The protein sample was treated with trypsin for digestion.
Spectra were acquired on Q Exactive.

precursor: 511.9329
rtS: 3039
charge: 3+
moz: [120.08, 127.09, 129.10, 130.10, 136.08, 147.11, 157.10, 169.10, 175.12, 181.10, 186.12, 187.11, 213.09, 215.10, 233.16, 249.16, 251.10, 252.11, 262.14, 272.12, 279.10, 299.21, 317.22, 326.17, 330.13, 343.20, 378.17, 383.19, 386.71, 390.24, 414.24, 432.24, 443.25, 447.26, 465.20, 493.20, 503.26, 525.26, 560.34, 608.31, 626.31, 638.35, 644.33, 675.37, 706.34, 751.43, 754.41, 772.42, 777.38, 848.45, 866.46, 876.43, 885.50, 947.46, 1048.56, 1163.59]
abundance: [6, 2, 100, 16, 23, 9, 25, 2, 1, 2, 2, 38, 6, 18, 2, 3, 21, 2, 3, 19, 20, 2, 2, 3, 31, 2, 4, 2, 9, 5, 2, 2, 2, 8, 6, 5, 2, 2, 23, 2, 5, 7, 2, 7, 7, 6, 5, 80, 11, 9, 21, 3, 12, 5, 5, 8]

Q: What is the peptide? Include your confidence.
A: GVDVDYLPDLGKDK
Estimated probability: 99%

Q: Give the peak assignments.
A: 147.11 is y1 +K; 262.14 is y2 +D; 390.24 is y3 +K; 447.26 is y4 +G; 560.34 is y5 +L; 675.37 is y6 +D; 772.42 is y7 +P; 386.71 is y7^2+; 885.50 is y8 +L; 443.25 is y8^2+; 1163.59 is y10 +DY; 157.10 is b2 +GV; 272.12 is b3 +D; 187.11 is y3-NH3^2+; 754.41 is y7-H2O; 129.10 is a2; 186.12 is int GK; 213.09 is int PD; 215.10 is int VD; 299.21 is int LGK; 326.17 is int LPD; 330.13 is int DVD; 378.17 is int VDY; 414.24 is int DLGK; 493.20 is int DVDY; 626.31 is int PDLGKD; 136.08 is immonium Y

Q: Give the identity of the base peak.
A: At m/z 129.10 the ion is a2, which denotes the first 2 residues (GV), charge 1+, minus CO.

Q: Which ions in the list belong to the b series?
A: b2 and b3.

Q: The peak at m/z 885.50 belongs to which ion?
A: It is y8 at m/z 885.50: the last 8 residues (LPDLGKDK), charge 1+.

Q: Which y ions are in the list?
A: y1, y2, y3, y4, y5, y6, y7, y8 and y10.